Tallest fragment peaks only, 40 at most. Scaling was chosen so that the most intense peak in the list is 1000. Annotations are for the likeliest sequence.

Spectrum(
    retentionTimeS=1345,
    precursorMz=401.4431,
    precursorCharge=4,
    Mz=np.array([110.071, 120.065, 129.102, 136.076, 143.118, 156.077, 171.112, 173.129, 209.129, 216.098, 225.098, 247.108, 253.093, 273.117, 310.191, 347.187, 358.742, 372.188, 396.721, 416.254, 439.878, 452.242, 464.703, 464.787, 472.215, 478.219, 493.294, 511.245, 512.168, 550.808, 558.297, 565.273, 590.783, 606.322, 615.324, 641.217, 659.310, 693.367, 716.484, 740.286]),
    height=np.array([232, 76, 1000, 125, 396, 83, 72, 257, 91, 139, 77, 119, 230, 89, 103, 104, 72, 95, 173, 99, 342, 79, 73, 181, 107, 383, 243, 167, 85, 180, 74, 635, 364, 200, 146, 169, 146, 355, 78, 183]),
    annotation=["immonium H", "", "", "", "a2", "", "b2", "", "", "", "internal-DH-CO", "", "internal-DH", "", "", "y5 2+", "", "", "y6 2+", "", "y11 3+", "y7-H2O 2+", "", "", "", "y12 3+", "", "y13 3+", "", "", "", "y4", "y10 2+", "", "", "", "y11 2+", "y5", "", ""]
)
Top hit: AVDHGSDEVKFRQD (0.99)
Mods: none
Formula: C67H103N21O25
Precursor error: -0.1 ppm
Share of listed intensity explained: 48%
Cleavages seen: 7 of 13
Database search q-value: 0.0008
Protein: T-complex protein 1 subunit beta (CCT2, P78371)
Residues: 145-158
Observed mass: 1601.743 Da

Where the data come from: The study's record names Escherichia coli and Homo sapiens. Sample details: strain: A549; material: cells. The analysis was done without digesting the sample with a protease. Measured on Orbitrap Exploris 480 (HCD).